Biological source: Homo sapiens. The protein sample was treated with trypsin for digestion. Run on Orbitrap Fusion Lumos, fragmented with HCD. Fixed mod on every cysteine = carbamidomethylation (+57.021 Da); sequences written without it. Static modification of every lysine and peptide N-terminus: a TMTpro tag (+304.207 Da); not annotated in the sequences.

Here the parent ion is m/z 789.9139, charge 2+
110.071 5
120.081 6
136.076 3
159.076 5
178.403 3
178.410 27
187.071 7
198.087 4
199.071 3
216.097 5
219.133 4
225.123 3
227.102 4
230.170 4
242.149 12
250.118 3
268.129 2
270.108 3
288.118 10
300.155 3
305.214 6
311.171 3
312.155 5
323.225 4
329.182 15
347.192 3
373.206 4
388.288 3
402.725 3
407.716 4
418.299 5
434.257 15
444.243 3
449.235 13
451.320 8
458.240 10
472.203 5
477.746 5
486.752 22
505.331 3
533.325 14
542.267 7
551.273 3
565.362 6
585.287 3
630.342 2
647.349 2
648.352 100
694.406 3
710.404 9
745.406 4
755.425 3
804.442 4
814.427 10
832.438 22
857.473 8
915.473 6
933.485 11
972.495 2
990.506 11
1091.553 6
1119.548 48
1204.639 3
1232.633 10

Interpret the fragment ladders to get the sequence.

The uncharged mass of the precursor at m/z 789.9139 (2+) is 1577.813 Da.

b series read N-terminus first; origin at a proton (1.007):
b1 434.257: +433.250 = E with the terminal +304.21
b2 533.325: +99.068 = V
b3 648.352: +115.027 = D
b4 745.406: +97.054 = P
b5 832.438: +87.032 = S
b6 933.485: +101.047 = T
b7 990.506: +57.021 = G
b8 1119.548: +129.042 = E
b9 1232.633: +113.085 = L/I
From the final b ion to the full peptide (MH+, water subtracted): 328.18 = a gap that this step does not resolve

Together the steps give EVDPSTGEL<328.18>, with each open stretch written as its mass. Read L as L or I.

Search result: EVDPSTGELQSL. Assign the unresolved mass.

QSL weighs 328.175, for the gap of 328.18.
The peptide's calculated mass is 1577.811 Da.

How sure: almost certain, 99%
Fragment ions:
159.076,TG internal
187.071,GE internal
198.087,QS-H2O internal
216.097,QS internal
219.133,y_2
242.149,LQ internal
270.108,TGE-H2O internal
288.118,TGE internal
300.155,GEL internal
305.214,cleaved tag
312.155,VDP internal
329.182,y_3-H2O
347.192,y_3
434.257,b_1
472.203,PSTGE internal
505.331,a_2
533.325,b_2
585.287,PSTGEL internal
630.342,b_3-H2O
648.352,b_3
745.406,b_4
804.442,a_5
814.427,b_5-H2O
832.438,b_5
915.473,b_6-H2O
933.485,b_6
972.495,b_7-H2O
990.506,b_7
1091.553,a_8
1119.548,b_8
1204.639,a_9
1232.633,b_9